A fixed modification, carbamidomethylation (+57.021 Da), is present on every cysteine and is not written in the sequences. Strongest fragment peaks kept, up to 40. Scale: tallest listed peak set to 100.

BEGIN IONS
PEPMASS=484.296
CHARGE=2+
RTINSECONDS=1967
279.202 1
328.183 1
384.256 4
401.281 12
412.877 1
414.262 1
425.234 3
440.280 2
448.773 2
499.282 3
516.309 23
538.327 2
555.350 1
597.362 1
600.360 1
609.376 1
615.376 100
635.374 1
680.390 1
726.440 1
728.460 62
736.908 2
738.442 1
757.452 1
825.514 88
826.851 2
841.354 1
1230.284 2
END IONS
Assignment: AAPIVDLLR, probability 0.99
PTMs: none; Elemental formula: C44H78N12O12; Cleavages seen: 7 of 8; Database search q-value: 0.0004; Measured neutral mass: 966.577 Da
Annotation: 401.281 (y3); 516.309 (y4); 615.376 (y5); 728.460 (y6); 825.514 (y7); 448.773 (y8^2+); 680.390 (b7); 384.256 (y3-NH3); 499.282 (y4-NH3); 597.362 (y5-H2O); 328.183 (int IVD); 425.234 (int PIVD)

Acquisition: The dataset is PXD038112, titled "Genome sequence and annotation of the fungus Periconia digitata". Sample: Periconia digitata. Sample conditions: strain: Y3 (CNCM I-4278); material: mycelium. The peptides result from digestion with trypsin. Acquisition instrument: timsTOF Pro.